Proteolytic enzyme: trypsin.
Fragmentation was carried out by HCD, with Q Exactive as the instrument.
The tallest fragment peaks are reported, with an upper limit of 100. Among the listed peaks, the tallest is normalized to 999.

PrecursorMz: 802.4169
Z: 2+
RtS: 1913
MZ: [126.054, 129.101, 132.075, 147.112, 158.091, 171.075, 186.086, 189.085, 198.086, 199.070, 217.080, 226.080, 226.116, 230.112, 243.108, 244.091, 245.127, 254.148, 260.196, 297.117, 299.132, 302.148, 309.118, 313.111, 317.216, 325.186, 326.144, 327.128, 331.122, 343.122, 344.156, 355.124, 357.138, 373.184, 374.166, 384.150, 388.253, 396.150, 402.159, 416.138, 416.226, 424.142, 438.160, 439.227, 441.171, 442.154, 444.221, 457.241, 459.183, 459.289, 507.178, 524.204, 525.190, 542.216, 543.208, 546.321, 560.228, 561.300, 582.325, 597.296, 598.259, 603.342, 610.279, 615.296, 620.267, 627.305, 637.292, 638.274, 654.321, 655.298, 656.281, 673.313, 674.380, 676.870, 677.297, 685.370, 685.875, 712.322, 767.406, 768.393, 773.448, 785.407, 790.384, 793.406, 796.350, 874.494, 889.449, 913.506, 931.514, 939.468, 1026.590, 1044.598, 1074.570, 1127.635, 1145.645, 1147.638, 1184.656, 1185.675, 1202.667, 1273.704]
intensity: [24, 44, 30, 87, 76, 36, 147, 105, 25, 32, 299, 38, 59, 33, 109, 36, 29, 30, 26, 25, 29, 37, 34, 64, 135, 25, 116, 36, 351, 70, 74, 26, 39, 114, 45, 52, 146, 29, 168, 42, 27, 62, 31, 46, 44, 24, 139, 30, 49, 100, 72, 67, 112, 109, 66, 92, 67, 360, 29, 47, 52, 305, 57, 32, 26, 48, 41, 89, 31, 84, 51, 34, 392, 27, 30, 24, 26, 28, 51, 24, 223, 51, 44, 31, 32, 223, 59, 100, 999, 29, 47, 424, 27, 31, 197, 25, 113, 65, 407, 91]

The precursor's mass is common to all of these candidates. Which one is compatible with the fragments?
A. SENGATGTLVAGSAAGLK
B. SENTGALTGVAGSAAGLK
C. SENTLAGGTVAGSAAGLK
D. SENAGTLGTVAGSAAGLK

Answer: D

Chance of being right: 99%
Annotation:
- y1-H2O, 129.101
- y1, 147.112
- int NA-CO, 158.091
- int NA, 186.086
- a2, 189.085
- b2-H2O, 199.070
- b2, 217.080
- int EN-H2O, 226.080
- int AGT, 230.112
- int NAG, 243.108
- int EN, 244.091
- y2, 260.196
- b3-H2O, 313.111
- y3, 317.216
- b3, 331.122
- int NAGT, 344.156
- a4, 374.166
- b4-H2O, 384.150
- y4, 388.253
- b4, 402.159
- b5-H2O, 441.171
- b5-NH3, 442.154
- b5, 459.183
- y5, 459.289
- b6-H2O, 542.216
- y6, 546.321
- b6, 560.228
- y7, 603.342
- b7-H2O, 655.298
- b7-NH3, 656.281
- b7, 673.313
- y8, 674.380
- y16-H2O++, 685.370
- y16-H2O++ iso1, 685.875
- b8-H2O, 712.322
- y9, 773.448
- precursor-H2O++, 793.406
- y10, 874.494
- y11-H2O, 913.506
- y11, 931.514
- y12-H2O, 1026.590
- y12, 1044.598
- y13-H2O, 1127.635
- y13, 1145.645
- y14-H2O, 1184.656
- y14, 1202.667
- y15, 1273.704